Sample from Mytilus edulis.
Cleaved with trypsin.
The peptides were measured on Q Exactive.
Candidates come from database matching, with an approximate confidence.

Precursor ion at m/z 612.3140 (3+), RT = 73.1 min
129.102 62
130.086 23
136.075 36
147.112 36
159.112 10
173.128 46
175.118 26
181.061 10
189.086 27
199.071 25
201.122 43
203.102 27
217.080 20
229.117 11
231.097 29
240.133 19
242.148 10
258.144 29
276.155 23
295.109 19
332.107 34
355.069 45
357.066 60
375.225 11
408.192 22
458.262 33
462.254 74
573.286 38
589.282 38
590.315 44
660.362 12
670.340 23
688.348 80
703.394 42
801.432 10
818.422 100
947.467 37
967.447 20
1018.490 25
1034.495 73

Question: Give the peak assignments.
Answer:
| m/z | ion |
|---|---|
| 129.102 | y1-H2O |
| 130.086 | y1-NH3 |
| 147.112 | y1 |
| 173.128 | int(LS-CO) |
| 189.086 | int(SE-CO) |
| 199.071 | int(SE-H2O) |
| 201.122 | int(LS) |
| 203.102 | a2 |
| 217.080 | int(SE) |
| 229.117 | int(EV) |
| 231.097 | b2 |
| 242.148 | int(LQ) |
| 258.144 | y2-H2O |
| 276.155 | y2 |
| 332.107 | int(SED) |
| 375.225 | y3 |
| 458.262 | int(KTEV) |
| 462.254 | y4 |
| 573.286 | y5-NH3 |
| 589.282 | b5 |
| 590.315 | y5 |
| 670.340 | b6-H2O |
| 688.348 | b6 |
| 703.394 | y6 |
| 801.432 | b7 |
| 818.422 | y7 |
| 947.467 | y8 |
| 1034.495 | y9 |

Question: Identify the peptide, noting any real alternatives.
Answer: TEKTEVLSEDLQSVEK [confident, 99%]